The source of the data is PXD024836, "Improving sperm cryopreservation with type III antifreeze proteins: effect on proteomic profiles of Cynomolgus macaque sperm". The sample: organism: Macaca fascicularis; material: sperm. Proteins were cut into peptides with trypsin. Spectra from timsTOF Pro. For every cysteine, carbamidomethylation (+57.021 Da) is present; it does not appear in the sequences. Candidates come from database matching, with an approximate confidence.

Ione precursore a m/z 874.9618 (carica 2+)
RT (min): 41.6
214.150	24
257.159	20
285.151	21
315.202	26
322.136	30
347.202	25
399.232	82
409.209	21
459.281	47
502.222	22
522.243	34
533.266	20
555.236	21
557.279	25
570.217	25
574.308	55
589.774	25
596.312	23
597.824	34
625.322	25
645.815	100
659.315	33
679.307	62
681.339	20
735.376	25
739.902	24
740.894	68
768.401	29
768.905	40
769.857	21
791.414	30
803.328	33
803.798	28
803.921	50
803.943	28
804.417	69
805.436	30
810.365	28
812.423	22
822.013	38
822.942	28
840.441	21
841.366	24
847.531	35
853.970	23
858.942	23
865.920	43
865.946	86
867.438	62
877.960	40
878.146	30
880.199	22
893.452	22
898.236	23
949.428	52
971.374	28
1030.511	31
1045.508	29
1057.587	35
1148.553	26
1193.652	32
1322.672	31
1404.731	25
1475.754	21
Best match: AAAGGVEHQQLLDLAQK (85%)
Mods: none; Elemental formula: C75H125N23O25; Share of listed intensity explained: 34%; Backbone bonds with an ion: 8 of 16; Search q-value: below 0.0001; Order taken from the database: G5-V6, H8-Q10, L14-K17
Peak annotations:
459.281 y4
574.308 y5 +D
1193.652 y10
1322.672 y11 +E
739.902 y13 2+ +GV
768.401 y14 2+ +G
803.921 y15 2+ +A
949.428 b10
645.815 b13 2+ +LLD
257.159 y2-H2O
557.279 y5-NH3
1404.731 y12-NH3
409.209 b6-H2O
1045.508 b11-NH3
865.946 p-H2O 2+
768.905 y14 2+ isotope
804.417 y15 2+ isotope